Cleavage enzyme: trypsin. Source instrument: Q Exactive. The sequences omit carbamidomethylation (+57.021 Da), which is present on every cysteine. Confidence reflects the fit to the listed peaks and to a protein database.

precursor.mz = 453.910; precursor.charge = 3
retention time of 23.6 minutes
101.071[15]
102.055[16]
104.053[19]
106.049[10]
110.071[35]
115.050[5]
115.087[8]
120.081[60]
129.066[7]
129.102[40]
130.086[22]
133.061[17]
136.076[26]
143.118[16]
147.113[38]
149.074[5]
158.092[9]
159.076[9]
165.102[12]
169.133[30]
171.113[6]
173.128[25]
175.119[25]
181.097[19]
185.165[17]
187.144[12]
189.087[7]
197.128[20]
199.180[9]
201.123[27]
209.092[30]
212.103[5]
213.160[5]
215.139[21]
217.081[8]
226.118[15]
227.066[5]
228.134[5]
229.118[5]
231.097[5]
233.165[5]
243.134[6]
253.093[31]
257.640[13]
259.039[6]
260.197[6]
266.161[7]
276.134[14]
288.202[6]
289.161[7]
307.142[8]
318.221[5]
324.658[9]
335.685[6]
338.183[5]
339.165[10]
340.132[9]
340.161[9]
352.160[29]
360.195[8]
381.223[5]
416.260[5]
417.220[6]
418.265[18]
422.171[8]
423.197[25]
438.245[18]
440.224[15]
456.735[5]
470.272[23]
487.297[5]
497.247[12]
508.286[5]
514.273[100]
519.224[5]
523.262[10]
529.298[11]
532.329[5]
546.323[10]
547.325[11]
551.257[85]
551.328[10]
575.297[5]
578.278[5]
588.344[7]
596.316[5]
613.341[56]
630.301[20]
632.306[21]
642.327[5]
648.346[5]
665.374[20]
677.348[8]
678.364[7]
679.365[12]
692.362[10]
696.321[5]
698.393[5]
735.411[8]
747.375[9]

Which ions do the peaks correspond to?
514.273 = y4, 551.257 = b5, 613.341 = y5, 110.071 = imm(H), 253.093 = b2, 352.160 = b3, 423.197 = b4, 175.119 = y1, 630.301 = b6-H2O, 101.071 = imm(Q), 276.134 = b5++, 257.640 = y4++, 497.247 = y4-NH3, 523.262 = a5, 747.375 = b7, 158.092 = y1-NH3, 340.161 = PQN internal, 324.658 = b6++, 289.161 = y2, 417.220 = y3, 212.103 = b4++, 596.316 = y5-NH3

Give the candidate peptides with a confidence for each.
{"DHVAQPVVPQNR": "very strong"}

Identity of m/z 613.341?
m/z 613.341 is due to y5, that is, the last 5 residues (VPQNR), charge 1+.

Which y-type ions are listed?
y1, y2, y3, y4 and y5.

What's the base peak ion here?
Peak at m/z 514.273, assigned y4: the last 4 residues (PQNR), charge 1+.

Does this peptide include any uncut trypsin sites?
The peptide contains none.